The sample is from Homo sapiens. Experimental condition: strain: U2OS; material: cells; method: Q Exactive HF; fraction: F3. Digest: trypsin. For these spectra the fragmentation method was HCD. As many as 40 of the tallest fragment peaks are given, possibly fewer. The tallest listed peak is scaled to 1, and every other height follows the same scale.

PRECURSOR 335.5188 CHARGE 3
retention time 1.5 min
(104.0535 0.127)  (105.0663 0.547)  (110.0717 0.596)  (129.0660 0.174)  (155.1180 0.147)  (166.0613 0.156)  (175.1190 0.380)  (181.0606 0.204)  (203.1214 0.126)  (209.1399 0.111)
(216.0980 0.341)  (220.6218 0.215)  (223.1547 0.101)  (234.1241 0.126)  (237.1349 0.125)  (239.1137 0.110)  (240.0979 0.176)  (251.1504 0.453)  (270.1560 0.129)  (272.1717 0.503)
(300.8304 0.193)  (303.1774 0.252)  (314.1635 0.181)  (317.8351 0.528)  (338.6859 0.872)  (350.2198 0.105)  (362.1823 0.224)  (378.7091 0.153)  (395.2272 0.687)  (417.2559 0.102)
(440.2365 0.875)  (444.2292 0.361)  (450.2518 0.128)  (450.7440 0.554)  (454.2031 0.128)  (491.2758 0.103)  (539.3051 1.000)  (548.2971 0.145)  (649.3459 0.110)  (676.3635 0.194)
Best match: SQLHVHQR
Posterior probability: 99%
Also possible: n/a
Elemental formula: C42H69N17O12 | Precursor mass error: +3.4 ppm | Matched intensity: 60%
Marked peaks:
110.0717: imm(H)
175.1190: y1
209.1399: internal HV-CO
216.0980: b2
220.6218: y3++
223.1547: internal LH-CO
237.1349: internal HV
251.1504: internal LH
270.1560: y4++
303.1774: y2
338.6859: y5++
350.2198: internal LHV
395.2272: y6++
440.2365: y3
450.7440: y7-NH3++
539.3051: y4
676.3635: y5